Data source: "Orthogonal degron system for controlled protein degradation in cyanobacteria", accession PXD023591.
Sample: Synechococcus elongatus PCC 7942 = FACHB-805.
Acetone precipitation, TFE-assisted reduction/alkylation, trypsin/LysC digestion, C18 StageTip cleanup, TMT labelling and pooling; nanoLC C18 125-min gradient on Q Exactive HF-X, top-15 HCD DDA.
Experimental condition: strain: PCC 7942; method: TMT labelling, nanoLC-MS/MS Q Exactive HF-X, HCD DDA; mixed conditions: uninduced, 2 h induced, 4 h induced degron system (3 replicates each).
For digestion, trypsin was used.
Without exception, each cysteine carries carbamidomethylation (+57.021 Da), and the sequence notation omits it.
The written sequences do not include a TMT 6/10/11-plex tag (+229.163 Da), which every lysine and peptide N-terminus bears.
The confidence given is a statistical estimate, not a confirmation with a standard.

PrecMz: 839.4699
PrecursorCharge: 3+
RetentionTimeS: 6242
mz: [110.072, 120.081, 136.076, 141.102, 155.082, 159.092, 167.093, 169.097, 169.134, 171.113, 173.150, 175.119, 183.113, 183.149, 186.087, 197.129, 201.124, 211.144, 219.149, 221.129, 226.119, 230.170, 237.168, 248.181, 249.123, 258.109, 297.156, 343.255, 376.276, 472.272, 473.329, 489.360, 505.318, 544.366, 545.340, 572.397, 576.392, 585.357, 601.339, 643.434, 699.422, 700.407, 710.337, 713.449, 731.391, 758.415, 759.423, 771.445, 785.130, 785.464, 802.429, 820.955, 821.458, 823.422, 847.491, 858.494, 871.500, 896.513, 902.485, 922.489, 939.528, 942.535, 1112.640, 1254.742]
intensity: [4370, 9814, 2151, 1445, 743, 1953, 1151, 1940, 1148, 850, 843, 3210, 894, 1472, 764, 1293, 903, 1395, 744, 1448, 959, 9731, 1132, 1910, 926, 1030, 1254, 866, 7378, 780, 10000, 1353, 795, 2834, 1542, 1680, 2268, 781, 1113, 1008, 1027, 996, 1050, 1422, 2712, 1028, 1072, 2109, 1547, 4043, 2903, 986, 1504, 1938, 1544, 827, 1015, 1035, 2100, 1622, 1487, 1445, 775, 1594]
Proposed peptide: M[Oxidation]FDALVIGSGPAGLAIAAELAQR
Confidence in the match: 90%
Could also be: none
Formula: C109[13C]4H187N28[15N]O33S | Bond coverage: 8 of 22
Assigned peaks:
| m/z | ion |
|---|---|
| 120.081 | imm F |
| 175.119 | y(1)+ |
| 230.170 | cleaved tag |
| 710.337 | b(4)+ |
| 758.415 | y(7)+ |
| 759.423 | b(5)-CH4SO+ |
| 823.422 | b(5)+ |
| 858.494 | b(6)-CH4SO+ |
| 871.500 | y(8)+ |
| 922.489 | b(6)+ |
| 942.535 | y(9)+ |
| 1112.640 | y(11)+ |
Probable second peptide in the scan: ELEVAMLAGEVDFAVHSLK/3 at m/z 839.47, with y(1)+ 376.276, y(2)+ 489.360, y(3)+ 576.392, b(3)+ 601.339, b(4)+ 700.407, y(4)+ 713.449, b(5)+ 771.445, b(6)+ 902.485